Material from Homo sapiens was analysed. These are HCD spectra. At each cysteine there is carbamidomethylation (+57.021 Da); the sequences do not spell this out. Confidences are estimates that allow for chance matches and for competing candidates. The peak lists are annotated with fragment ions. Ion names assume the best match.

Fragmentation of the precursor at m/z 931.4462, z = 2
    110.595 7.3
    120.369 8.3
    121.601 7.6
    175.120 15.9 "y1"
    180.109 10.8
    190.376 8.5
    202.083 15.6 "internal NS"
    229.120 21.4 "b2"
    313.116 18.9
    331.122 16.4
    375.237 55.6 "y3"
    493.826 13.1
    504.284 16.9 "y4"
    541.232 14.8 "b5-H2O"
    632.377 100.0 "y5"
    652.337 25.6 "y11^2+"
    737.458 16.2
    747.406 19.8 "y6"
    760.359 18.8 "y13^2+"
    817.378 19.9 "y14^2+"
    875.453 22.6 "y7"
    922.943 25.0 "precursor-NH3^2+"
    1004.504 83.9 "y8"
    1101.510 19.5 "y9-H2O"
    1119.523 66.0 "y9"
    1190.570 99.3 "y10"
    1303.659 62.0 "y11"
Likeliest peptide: VENSELADEQDKETVR, confident, 99%
Error: +4.2 ppm
Intensity explained: 87%
From protein: Proton-activated chloride channel (PACC1, Q9H813)
Position in protein: 21-36
Taxon: Homo sapiens
Measured neutral mass: 1860.878 Da
Stretches of unproven order: V1-E2, S4-E5, T14-V15